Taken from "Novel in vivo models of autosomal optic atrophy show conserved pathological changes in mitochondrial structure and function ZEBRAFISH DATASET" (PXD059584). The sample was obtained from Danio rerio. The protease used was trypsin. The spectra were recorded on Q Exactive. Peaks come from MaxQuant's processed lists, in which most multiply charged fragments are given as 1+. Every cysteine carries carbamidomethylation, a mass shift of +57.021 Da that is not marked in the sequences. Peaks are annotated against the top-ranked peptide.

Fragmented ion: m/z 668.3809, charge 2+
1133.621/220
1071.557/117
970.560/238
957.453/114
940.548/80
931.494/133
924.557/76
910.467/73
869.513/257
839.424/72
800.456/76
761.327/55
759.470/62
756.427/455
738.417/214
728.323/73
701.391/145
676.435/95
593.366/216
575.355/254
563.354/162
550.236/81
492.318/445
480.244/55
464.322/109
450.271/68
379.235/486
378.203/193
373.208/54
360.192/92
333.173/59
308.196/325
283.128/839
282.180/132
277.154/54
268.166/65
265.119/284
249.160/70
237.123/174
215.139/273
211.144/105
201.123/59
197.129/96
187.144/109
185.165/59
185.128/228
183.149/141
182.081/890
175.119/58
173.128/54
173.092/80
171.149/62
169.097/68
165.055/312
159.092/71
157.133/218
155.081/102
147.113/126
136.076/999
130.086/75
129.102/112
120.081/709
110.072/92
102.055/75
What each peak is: 182.081 y(1) +Y, 283.128 y(2) +T, 185.128 b(2) +IA, 282.180 b(3) +P, 379.235 b(4) +P, 492.318 b(5) +L, 563.354 b(6) +A, 676.435 b(7) +L, 940.548 b(9) +TY, 265.119 y(2)-H2O, 378.203 y(3)-H2O, 1133.621 y(10)-H2O, 759.470 b(8)-H2O, 157.133 a(2), 464.322 a(5), 169.097 int AP, 183.149 int PL-CO, 187.144 int LT-CO, 197.129 int LT-H2O, 211.144 int PL, 215.139 int LT, 249.160 int YL-CO, 277.154 int YL, 308.196 int PPL, 593.366 int PPLALT, 136.076 imm Y
Plausible peptides:
- IAPPLALTYLTY 0.99
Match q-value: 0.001 | From protein: Cytochrome b-c1 complex subunit 8 (uqcrq, F1QEJ5) | Species: Danio rerio | Precursor neutral mass: 1334.747 Da | Cleavage: one end was not made by the enzyme | Order not shown by the fragments: I1-A2, T8-Y9